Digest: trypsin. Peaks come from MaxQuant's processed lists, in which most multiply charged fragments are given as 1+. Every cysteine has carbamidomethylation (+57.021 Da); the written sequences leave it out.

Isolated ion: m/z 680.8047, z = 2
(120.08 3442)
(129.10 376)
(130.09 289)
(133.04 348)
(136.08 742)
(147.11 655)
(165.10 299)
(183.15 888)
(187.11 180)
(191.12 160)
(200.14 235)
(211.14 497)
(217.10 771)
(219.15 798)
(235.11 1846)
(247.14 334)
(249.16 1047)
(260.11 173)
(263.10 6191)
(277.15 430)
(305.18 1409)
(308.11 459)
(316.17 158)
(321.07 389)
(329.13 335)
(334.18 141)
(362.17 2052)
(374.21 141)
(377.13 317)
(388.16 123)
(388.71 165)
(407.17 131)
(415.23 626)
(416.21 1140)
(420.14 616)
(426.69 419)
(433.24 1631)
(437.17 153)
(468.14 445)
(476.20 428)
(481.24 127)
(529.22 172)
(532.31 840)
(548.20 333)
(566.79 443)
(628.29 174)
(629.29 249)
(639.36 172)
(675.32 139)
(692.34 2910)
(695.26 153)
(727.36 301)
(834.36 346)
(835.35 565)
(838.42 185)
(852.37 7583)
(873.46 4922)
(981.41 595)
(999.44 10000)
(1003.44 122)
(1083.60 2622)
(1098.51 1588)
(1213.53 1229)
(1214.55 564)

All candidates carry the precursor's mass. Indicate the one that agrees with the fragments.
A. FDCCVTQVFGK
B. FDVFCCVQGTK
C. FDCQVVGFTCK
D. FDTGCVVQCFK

Option B. Compare the matched b and y ions: 4 for A, 12 for B, 4 for C and 4 for D.

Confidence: 0.99
Peak identities: 147.11 y1+ +K; 305.18 y3+ +GT; 433.24 y4+ +Q; 532.31 y5+ +V; 692.34 y6+ +C; 852.37 y7+ +C; 426.69 y7++; 999.44 y8+ +F; 1098.51 y9+ +V; 1213.53 y10+ +D; 263.10 b2+ +FD; 362.17 b3+ +V; 129.10 y1-H2O+; 130.09 y1-NH3+; 415.23 y4-H2O+; 416.21 y4-NH3+; 675.32 y6-NH3+; 834.36 y7-H2O+; 835.35 y7-NH3+; 235.11 a2+; 334.18 a3+; 219.15 internal VF-CO; 247.14 internal VF; 260.11 internal CV; 308.11 internal FC; 321.07 internal CC; 420.14 internal CCV; 468.14 internal FCC; 120.08 imm F; 133.04 imm C(cam)